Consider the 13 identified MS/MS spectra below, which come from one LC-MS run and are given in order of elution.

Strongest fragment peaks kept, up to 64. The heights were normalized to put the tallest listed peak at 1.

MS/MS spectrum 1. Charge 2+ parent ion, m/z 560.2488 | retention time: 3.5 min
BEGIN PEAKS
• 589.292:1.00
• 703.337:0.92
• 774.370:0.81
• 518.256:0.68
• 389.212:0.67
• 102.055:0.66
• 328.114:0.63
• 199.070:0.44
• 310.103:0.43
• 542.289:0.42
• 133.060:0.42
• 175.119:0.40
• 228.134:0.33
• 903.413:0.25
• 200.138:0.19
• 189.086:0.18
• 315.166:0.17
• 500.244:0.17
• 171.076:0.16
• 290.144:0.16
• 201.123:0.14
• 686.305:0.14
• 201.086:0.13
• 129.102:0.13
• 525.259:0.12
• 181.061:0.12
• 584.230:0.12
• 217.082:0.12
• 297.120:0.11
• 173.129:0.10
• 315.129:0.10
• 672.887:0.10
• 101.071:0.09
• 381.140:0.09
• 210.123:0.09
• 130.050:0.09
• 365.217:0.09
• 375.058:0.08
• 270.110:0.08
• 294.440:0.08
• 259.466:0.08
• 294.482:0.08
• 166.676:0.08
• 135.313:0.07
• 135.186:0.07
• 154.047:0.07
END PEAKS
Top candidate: ESEANAEVDR
Conf.: 0.99
Assigned peaks:
102.055 a1
175.119 y1
189.086 a2
199.070 b2-H2O
201.086 int EA
217.082 b2
290.144 y2
297.120 int EAN-H2O
315.129 int EAN
328.114 b3-H2O
389.212 y3
500.244 y4-H2O
518.256 y4
584.230 b6-H2O
589.292 y5
686.305 y6-NH3
703.337 y6
774.370 y7
903.413 y8

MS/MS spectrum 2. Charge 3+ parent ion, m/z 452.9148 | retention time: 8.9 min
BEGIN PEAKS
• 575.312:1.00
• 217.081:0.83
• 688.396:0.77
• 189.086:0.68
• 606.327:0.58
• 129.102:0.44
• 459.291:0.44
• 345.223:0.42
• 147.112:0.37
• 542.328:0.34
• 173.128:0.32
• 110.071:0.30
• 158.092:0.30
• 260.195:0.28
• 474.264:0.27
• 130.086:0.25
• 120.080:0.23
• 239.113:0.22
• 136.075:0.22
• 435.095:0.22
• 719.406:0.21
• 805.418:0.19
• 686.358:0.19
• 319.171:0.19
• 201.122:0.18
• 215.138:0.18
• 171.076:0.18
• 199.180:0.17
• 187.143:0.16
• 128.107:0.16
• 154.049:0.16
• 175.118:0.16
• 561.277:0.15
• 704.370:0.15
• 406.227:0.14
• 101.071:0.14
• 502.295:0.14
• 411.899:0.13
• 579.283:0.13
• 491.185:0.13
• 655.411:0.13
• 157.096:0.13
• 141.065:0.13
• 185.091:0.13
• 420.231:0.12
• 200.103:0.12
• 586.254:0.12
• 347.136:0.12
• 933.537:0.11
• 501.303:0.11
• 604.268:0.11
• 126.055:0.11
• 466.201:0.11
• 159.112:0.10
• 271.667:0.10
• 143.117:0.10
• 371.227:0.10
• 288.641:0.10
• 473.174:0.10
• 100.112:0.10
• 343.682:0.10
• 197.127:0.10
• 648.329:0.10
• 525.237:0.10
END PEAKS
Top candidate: NATHTIIM(ox)AQLK
Conf.: 0.99
Assigned peaks:
101.071 imm. Q
110.071 imm. H
129.102 y1-H2O
130.086 y1-NH3
147.112 y1
158.092 a2
260.195 y2
347.136 int M(ox)AQ
371.227 y3-NH3
459.291 y4
525.237 b5
542.328 y5-CH4SO
606.327 y5
655.411 y6-CH4SO
719.406 y6
933.537 y8

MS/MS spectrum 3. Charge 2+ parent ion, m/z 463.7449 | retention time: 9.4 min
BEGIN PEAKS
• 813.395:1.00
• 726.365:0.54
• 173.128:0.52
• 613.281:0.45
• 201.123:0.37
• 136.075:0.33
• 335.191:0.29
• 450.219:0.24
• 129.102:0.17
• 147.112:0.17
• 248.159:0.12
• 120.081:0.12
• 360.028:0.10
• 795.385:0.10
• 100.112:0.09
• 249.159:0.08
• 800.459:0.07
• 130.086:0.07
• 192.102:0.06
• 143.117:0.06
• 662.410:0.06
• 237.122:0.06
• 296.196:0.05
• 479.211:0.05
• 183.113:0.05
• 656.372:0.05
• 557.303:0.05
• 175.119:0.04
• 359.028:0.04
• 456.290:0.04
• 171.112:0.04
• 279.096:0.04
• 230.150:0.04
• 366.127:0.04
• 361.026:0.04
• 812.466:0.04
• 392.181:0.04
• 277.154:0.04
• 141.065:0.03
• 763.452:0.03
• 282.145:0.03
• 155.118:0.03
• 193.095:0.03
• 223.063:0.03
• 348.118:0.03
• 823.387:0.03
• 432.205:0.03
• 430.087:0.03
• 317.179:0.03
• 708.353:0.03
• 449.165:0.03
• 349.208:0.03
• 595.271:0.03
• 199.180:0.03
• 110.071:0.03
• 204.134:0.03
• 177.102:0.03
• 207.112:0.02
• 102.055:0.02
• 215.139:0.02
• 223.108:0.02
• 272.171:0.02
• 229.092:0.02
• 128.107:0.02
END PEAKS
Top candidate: ISLYDSTK
Conf.: 0.99
Assigned peaks:
129.102 y1-H2O
130.086 y1-NH3
136.075 imm. Y
147.112 y1
173.128 a2
183.113 b2-H2O
201.123 b2
230.150 y2-H2O
248.159 y2
249.159 int LY-CO
277.154 int LY
279.096 int YD
296.196 b3-H2O
317.179 y3-H2O
335.191 y3
348.118 int YDS-H2O
366.127 int YDS
392.181 int LYD
432.205 y4-H2O
450.219 y4
479.211 int SLYD
595.271 y5-H2O
613.281 y5
708.353 y6-H2O
726.365 y6
795.385 y7-H2O
813.395 y7

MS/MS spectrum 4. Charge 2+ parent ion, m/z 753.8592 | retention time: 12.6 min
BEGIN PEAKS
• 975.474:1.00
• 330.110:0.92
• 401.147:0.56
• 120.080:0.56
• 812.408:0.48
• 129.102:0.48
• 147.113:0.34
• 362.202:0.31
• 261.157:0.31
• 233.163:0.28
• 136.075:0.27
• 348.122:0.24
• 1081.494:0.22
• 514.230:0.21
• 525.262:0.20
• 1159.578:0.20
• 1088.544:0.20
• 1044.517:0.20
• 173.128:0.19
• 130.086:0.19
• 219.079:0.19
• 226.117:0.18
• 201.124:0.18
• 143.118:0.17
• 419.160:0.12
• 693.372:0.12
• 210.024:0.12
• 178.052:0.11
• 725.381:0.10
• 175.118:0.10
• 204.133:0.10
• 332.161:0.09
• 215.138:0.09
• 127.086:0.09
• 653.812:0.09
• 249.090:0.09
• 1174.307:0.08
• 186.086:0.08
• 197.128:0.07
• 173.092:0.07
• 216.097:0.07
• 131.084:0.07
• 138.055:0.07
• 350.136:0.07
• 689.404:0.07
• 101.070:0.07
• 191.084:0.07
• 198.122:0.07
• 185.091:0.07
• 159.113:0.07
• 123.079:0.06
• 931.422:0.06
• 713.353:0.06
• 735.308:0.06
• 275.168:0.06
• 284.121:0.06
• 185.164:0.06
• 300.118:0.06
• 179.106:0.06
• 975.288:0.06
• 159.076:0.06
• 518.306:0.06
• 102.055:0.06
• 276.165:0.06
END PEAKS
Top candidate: EAM(ox)ALYSSIYSQK
Conf.: 0.99
Assigned peaks:
101.070 imm. Q
102.055 a1
129.102 y1-H2O
130.086 y1-NH3
136.075 imm. Y
147.113 y1
173.092 a2
173.128 int SI-CO
191.084 int AM(ox)-CO
201.124 int SI
216.097 int SQ
219.079 int AM(ox)
275.168 y2
284.121 b3-CH4SO
330.110 b3-H2O
332.161 int M(ox)AL
348.122 b3
362.202 y3
401.147 b4-H2O
419.160 b4
514.230 b5-H2O
525.262 y4
653.812 y11^2+
725.381 y6
812.408 y7
975.474 y8
1088.544 y9
1159.578 y10

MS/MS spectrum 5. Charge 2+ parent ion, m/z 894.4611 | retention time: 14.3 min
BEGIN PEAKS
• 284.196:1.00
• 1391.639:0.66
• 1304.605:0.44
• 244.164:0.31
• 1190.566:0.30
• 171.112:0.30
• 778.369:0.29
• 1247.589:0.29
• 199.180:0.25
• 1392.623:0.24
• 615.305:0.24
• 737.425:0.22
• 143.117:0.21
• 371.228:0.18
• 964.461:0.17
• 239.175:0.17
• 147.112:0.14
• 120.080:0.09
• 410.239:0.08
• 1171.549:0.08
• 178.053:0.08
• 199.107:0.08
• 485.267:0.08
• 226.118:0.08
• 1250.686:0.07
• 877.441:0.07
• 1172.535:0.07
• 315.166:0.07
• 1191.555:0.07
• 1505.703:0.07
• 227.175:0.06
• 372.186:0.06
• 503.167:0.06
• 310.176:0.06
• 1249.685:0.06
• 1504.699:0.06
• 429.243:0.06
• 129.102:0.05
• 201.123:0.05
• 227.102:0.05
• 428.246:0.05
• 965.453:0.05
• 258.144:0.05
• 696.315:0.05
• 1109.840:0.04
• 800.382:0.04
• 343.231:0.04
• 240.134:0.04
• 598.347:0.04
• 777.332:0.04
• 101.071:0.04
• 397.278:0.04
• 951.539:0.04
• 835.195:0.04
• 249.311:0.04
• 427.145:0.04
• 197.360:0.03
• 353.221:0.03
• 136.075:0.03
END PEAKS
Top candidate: GIIISGGPESVYGENAPK
Conf.: 0.99
Assigned peaks:
129.102 y1-H2O
136.075 imm. Y
143.117 a2
147.112 y1
171.112 b2
199.107 int PE-CO
199.180 int II-CO
201.123 int IS
227.102 int PE
227.175 int II
240.134 int ISG-H2O
244.164 y2
258.144 int ISG
284.196 b3
315.166 int ISGG
371.228 int IISG
397.278 b4
429.243 y4
598.347 b7
615.305 y6
696.315 y14^2+
778.369 y7
877.441 y8
964.461 y9
1172.535 y11-H2O
1190.566 y11
1247.589 y12
1304.605 y13
1391.639 y14
1504.699 y15
1505.703 y15 13C

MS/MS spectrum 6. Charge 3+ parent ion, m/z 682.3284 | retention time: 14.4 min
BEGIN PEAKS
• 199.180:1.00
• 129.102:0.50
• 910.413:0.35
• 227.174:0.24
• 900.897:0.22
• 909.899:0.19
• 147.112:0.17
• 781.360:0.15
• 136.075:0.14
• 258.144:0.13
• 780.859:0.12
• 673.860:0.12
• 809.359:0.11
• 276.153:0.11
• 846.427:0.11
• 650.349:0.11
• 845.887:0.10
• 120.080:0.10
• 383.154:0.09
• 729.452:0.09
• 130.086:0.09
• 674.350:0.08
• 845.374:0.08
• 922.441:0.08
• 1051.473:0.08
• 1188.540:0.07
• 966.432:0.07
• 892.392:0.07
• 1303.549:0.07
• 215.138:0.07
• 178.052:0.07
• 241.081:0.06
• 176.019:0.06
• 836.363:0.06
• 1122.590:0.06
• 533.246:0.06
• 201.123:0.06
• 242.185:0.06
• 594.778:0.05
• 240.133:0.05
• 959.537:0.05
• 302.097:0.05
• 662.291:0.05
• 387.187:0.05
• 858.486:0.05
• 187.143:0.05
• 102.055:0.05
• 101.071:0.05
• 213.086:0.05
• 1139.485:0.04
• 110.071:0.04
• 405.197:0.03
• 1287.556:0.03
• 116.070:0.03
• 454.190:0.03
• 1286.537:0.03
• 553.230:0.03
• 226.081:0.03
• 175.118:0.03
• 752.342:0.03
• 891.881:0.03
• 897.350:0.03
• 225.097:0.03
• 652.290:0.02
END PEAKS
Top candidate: LIEEGSIDHELFEQEEK
Conf.: 0.99
Assigned peaks:
101.071 imm. Q
102.055 imm. E
110.071 imm. H
120.080 imm. F
129.102 y1-H2O
130.086 y1-NH3
147.112 y1
199.180 a2
201.123 int SI
227.174 b2
258.144 y2-H2O
276.153 y2
387.187 y3-H2O
405.197 y3
533.246 y4
594.778 y9^2+
652.290 y10^2+
662.291 y5
752.342 y12^2+
780.859 y13^2+
781.360 y13^2+ 13C
809.359 y6
836.363 y14-H2O^2+
845.374 y14^2+
900.897 y15-H2O^2+
909.899 y15^2+
922.441 y7
966.432 y16^2+
1051.473 y8
1188.540 y9
1286.537 y10-NH3
1303.549 y10

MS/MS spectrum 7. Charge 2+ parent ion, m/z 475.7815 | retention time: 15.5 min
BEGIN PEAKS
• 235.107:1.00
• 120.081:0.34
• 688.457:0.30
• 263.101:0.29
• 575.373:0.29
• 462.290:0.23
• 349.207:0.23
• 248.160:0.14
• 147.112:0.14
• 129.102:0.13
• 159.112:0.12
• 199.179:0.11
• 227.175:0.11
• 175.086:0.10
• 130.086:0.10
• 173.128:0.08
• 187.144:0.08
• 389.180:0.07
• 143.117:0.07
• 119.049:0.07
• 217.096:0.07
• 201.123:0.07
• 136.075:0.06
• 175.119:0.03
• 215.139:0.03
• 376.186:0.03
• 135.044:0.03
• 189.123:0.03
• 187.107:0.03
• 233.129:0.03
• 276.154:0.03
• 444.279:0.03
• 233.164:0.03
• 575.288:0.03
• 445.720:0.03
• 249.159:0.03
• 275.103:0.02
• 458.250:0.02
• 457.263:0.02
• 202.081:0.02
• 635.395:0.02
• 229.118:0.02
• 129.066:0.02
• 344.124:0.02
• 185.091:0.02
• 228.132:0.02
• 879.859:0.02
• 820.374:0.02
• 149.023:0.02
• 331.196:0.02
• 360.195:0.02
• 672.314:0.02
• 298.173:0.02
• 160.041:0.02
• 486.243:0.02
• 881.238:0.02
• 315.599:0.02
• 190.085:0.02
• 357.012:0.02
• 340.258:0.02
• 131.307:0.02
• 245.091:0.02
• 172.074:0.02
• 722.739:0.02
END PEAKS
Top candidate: DFIILTTK
Conf.: 0.99
Assigned peaks:
120.081 imm. F
129.102 y1-H2O
130.086 y1-NH3
147.112 y1
187.144 int LT-CO
199.179 int II-CO
215.139 int LT
227.175 int II
235.107 a2
245.091 b2-H2O
248.160 y2
263.101 b2
331.196 y3-H2O
340.258 int IIL
349.207 y3
376.186 b3
444.279 y4-H2O
462.290 y4
575.373 y5
688.457 y6

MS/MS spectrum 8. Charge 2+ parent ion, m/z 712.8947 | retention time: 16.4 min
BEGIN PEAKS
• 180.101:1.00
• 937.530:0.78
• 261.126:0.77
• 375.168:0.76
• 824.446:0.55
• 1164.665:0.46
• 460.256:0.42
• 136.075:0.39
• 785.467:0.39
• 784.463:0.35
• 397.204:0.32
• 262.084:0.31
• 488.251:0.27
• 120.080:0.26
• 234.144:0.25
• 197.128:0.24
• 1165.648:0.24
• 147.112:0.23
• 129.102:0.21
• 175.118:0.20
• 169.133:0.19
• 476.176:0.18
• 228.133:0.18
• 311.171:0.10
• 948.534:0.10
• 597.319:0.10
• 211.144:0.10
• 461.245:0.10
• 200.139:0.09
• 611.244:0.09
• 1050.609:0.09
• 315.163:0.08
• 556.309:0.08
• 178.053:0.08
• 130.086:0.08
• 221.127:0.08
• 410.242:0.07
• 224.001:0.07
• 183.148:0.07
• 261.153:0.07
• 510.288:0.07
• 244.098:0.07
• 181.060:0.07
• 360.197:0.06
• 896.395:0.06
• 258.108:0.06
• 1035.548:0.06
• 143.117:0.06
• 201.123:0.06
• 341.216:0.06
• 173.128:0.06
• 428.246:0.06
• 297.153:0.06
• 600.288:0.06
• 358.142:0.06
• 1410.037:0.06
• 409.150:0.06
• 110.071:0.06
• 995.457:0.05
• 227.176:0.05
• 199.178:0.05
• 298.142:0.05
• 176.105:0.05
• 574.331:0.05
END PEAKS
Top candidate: LM(ox)NIIINSLYSK
Conf.: 0.99
Assigned peaks:
129.102 y1-H2O
130.086 y1-NH3
136.075 imm. Y
147.112 y1
173.128 int SL-CO
197.128 b2-CH4SO
199.178 int II-CO
200.139 int NI-CO
201.123 int SL
227.176 int II
228.133 int NI
234.144 y2
261.126 b2
262.084 int M(ox)N
297.153 int INS-H2O
311.171 b3-CH4SO
315.163 int INS
341.216 int NII
358.142 b3-NH3
375.168 b3
397.204 y3
428.246 int IINS
460.256 y8-H2O^2+
488.251 b4
510.288 y4
597.319 y5
824.446 y7
937.530 y8
1050.609 y9
1164.665 y10

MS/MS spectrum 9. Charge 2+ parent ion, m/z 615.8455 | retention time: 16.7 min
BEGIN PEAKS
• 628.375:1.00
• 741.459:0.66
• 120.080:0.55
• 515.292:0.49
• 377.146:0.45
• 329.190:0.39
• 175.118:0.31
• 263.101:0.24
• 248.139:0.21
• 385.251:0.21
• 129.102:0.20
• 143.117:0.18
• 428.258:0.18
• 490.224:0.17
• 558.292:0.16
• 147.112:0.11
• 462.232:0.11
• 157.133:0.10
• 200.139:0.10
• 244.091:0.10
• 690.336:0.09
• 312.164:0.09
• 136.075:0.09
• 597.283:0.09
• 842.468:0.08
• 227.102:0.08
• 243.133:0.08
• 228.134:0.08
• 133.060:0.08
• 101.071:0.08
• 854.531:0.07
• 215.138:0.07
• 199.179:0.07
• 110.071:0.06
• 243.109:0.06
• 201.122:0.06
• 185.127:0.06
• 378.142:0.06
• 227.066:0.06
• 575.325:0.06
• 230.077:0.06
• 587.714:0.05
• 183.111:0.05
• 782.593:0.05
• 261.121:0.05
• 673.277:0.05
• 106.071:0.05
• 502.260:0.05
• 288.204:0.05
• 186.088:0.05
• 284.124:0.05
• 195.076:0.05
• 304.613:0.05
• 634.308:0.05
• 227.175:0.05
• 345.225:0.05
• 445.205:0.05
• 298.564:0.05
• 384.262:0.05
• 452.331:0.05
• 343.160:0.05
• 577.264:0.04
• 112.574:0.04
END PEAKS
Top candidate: FDNLILSVPGR
Conf.: 0.99
Assigned peaks:
120.080 imm. F
175.118 y1
183.111 int LS-H2O
199.179 int LI-CO
200.139 int NL-CO
201.122 int LS
227.175 int LI
228.134 int NL
230.077 int DN
263.101 b2
312.164 y3-NH3
329.190 y3
343.160 int DNL
377.146 b3
428.258 y4
462.232 a4
490.224 b4
515.292 y5
628.375 y6
741.459 y7
854.531 y8

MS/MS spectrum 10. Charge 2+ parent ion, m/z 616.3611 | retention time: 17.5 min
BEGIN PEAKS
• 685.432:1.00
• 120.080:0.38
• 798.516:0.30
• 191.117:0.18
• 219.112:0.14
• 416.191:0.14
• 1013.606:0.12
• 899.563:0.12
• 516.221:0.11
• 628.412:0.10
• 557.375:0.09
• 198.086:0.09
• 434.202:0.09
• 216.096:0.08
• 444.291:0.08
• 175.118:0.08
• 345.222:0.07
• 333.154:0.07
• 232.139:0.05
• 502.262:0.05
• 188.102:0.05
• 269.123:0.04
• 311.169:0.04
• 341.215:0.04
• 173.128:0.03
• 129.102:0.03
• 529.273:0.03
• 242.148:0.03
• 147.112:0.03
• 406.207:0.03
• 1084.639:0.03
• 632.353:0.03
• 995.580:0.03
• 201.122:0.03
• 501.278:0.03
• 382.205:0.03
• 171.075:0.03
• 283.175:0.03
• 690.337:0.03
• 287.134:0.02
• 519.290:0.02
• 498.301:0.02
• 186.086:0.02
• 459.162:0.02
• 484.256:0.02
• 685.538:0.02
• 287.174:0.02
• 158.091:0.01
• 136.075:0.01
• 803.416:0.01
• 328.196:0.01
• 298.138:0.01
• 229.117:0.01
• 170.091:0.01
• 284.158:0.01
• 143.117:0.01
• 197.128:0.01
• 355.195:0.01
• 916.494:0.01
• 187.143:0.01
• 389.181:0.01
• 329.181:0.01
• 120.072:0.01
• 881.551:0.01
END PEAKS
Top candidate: FANTIGALVLGR
Conf.: 0.99
Assigned peaks:
120.080 imm. F
158.091 y1-NH3
175.118 y1
186.086 int AN
188.102 int NT-CO
191.117 a2
198.086 int NT-H2O
216.096 int NT
219.112 b2
232.139 y2
242.148 int IGA
269.123 int ANT-H2O
287.134 int ANT
311.169 int NTI-H2O
328.196 y3-NH3
329.181 int NTI
333.154 b3
341.215 int GALV
345.222 y3
406.207 a4
416.191 b4-H2O
434.202 b4
444.291 y4
498.301 y10-H2O^2+
529.273 b5-H2O
557.375 y5
628.412 y6
685.432 y7
798.516 y8
881.551 y9-H2O
899.563 y9
1013.606 y10
1084.639 y11

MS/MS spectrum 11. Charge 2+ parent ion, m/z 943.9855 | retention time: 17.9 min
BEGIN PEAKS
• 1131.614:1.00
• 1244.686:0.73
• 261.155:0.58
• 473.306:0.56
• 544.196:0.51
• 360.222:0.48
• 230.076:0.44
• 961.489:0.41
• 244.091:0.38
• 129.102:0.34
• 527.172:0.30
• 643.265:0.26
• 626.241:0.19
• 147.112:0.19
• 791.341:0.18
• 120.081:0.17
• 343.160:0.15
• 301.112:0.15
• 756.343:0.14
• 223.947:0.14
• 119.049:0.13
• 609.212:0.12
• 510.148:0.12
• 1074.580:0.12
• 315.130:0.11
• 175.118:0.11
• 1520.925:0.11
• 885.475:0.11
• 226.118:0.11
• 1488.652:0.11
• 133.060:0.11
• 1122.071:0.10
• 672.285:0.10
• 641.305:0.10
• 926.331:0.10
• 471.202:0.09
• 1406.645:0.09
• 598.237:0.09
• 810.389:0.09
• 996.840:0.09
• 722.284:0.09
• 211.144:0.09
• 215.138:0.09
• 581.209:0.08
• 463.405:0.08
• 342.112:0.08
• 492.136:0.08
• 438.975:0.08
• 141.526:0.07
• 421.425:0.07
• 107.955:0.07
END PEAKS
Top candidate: DNANEVLGLC(cam)QSIIVNK
Conf.: 0.99
Assigned peaks:
129.102 y1-H2O
147.112 y1
230.076 b2
244.091 int NE
261.155 y2
301.112 b3
315.130 int ANE
343.160 int NEV
360.222 y3
473.306 y4
527.172 b5-NH3
544.196 b5
626.241 b6-NH3
643.265 b6
756.343 b7
1074.580 y9
1131.614 y10
1244.686 y11

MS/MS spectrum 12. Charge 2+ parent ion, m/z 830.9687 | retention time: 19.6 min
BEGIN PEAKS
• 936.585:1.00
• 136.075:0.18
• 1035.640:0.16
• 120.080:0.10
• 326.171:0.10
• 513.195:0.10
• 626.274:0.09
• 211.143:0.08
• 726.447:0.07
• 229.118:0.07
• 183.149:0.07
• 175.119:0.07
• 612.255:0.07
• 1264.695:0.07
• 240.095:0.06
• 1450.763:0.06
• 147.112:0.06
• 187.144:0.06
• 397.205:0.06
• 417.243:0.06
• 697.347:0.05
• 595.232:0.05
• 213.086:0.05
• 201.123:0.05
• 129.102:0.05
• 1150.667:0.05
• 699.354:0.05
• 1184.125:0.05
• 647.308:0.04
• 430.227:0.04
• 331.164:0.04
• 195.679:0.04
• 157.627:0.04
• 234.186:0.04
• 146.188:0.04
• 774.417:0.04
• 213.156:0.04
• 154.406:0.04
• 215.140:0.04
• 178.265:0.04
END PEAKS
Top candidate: LPDANDVPIPIVLER
Conf.: 0.99
Assigned peaks:
175.119 y1
183.149 a2
211.143 b2
213.086 int PD
213.156 int IV
326.171 b3
397.205 b4
417.243 y3
612.255 int PDANDV
626.274 b6
726.447 y6
774.417 y14^2+
936.585 y8
1035.640 y9
1150.667 y10
1264.695 y11
1450.763 y13

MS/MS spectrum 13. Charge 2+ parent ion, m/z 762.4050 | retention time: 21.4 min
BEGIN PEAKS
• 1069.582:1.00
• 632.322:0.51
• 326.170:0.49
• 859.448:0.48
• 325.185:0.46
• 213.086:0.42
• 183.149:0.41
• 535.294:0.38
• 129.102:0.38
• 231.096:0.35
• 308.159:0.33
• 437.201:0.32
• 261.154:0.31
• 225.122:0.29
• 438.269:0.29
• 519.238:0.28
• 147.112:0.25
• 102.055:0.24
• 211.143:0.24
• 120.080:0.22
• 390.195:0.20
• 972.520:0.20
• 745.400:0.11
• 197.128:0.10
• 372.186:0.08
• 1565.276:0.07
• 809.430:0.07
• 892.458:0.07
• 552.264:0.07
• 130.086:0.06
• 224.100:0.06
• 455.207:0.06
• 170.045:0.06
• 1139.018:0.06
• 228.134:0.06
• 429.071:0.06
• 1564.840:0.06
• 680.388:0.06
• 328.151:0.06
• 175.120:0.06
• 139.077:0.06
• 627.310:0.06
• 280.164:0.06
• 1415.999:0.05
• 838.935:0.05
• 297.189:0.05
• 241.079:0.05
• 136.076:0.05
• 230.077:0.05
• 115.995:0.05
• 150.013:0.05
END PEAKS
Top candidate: (pyro)-QLTEPLNILEENK
Conf.: 0.90
Assigned peaks:
102.055 imm. E
129.102 y1-H2O
130.086 y1-NH3
147.112 y1
183.149 int PL-CO
197.128 a2
211.143 int PL
213.086 int TE-H2O
225.122 b2
228.134 int LN
231.096 int TE
261.154 y2
308.159 b3-H2O
325.185 int PLN
326.170 b3
372.186 y3-H2O
390.195 y3
437.201 b4-H2O
438.269 int PLNI
455.207 b4
519.238 y4
535.294 y9^2+
552.264 b5
632.322 y5
745.400 y6
859.448 y7
972.520 y8
1069.582 y9

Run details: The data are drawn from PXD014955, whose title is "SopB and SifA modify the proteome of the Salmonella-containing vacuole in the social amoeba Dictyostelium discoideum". The study's record names Dictyostelium discoideum and Salmonella enterica subsp. enterica serovar Typhimurium str. 14028S. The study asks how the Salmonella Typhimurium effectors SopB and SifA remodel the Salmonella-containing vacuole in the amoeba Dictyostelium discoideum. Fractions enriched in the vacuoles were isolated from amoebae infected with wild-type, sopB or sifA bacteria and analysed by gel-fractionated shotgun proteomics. Sample details: fraction: gel slice 4. Proteolytic enzyme: trypsin. The spectra come from Q Exactive, and fragmentation was by HCD.